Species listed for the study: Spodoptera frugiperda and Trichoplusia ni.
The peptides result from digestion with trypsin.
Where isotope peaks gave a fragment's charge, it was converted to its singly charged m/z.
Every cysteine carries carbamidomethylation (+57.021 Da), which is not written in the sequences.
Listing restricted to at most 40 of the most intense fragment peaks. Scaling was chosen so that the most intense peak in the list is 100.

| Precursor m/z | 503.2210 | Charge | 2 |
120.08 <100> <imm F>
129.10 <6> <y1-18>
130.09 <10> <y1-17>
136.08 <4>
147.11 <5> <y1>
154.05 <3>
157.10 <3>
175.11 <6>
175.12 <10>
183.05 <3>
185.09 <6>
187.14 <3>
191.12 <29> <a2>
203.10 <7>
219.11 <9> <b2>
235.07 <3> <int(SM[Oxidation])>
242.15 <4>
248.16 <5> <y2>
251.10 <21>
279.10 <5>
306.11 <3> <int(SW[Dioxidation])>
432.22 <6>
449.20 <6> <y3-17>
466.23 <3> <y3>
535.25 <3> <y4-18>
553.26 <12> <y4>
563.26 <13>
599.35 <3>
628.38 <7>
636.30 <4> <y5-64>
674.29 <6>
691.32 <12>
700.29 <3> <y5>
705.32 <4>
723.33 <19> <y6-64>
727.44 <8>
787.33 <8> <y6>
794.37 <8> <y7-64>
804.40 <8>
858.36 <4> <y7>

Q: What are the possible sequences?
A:
* FASM[Oxidation]SW[Dioxidation]TK, strong, 90%

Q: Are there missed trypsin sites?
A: Missed sites: 0.